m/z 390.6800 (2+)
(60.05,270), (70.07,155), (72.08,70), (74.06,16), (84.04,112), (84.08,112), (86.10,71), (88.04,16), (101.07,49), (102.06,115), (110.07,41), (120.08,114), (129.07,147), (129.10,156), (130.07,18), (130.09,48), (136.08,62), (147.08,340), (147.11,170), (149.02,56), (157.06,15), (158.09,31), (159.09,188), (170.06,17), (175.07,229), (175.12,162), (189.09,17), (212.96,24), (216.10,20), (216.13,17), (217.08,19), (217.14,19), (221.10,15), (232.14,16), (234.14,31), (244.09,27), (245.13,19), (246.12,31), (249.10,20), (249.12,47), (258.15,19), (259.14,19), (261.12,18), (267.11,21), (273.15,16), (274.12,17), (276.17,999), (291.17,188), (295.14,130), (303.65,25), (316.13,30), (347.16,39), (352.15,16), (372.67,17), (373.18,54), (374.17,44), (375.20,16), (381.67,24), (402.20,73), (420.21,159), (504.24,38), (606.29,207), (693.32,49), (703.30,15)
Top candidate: SSWEGSK
How sure: firm
Other contenders: none close
Mods: none; Chemical formula: C33H49N9O13; Calculated monoisotopic mass: 779.3450 Da; Share of listed intensity explained: 52%; Bonds covered: 6 of 6; Precursor neutral mass: 779.345 Da; Order not shown by the fragments: none
Fragment annotation:
* 147.08 = a2
* 60.05 = a1
* 175.07 = b2
* 606.29 = y5
* 291.17 = y3
* 159.09 = immonium W
* 147.11 = y1
* 420.21 = y4
* 129.10 = y1-H2O
* 295.14 = y5-NH3 2+
* 102.06 = immonium E
* 84.04 = immonium E-H2O
* 84.08 = immonium K-NH3
* 402.20 = y4-H2O
* 693.32 = y6
* 130.09 = y1-NH3
* 347.16 = y6 2+
* 234.14 = y2
* 246.12 = internal SW-CO
* 316.13 = internal WE
* 303.65 = y5 2+
* 381.67 = precursor-H2O 2+
* 216.13 = y2-H2O
* 274.12 = internal SW
* 273.15 = y3-H2O
* 157.06 = b2-H2O

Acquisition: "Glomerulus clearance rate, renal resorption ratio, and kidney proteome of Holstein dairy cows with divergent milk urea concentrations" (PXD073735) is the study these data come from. Sample from Bos taurus. Sample conditions: strain: German Holstein; material: kidney cortex and medulla; medium: total mixed ration, 15% crude protein. Digestion: trypsin. The data come from Q Exactive HF.